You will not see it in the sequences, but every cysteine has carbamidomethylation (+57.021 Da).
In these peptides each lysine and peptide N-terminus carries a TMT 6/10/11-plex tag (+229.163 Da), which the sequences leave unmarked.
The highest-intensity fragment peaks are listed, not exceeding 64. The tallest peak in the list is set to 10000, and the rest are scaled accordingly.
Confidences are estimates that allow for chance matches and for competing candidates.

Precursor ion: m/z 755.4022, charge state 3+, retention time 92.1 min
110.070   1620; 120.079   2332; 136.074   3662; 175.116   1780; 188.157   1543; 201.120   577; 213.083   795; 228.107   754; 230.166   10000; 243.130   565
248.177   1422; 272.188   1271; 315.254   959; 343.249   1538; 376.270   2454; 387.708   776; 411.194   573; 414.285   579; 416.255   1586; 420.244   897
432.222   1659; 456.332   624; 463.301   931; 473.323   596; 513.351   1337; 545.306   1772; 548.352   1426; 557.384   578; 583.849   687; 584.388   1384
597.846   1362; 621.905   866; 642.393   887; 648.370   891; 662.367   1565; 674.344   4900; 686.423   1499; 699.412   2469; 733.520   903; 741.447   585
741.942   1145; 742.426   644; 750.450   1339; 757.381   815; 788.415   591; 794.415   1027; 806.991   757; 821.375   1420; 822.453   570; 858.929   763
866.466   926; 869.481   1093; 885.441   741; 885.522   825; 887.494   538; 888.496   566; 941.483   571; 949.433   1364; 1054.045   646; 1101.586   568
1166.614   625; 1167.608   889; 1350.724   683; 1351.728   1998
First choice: IPRNELLEEFMDTAK
P(correct): 90%
Other possibilities: -
Modified residues: only the fixed ones | Theoretical neutral mass: 2263.2288 Da | Bond coverage: 7 of 14 | Neutral mass: 2263.185 Da
Peak annotations: {"y1": 376.27, "y3": 548.35, "y5": 794.42, "y6": 941.48, "b1": 343.25, "b5(2+)": 420.24, "b8(2+)": 597.85, "b9(2+)": 662.37, "b12(2+)": 858.93, "b5-NH3": 822.45, "a1": 315.25, "immonium F": 120.08, "tag ion": 230.17}

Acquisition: The sample originates from Mus musculus. The study tests whether sitagliptin, an antidiabetic drug, reduces L-dopa-induced dyskinesia in a mouse model of Parkinson's disease made by unilateral 6-OHDA lesion. Lesioned mice received L-dopa with vehicle or with sitagliptin for 11 days, and striatal proteomes were compared by TMT 11-plex labelling with high-pH fractionation. Recorded for this sample: run type: fraction series; material: striatum; mixed conditions: vehicle + L-dopa and sitagliptin + L-dopa; fraction: fraction 07. The protease used was trypsin. Instrument used: Orbitrap Exploris 240. Fragmentation used: HCD.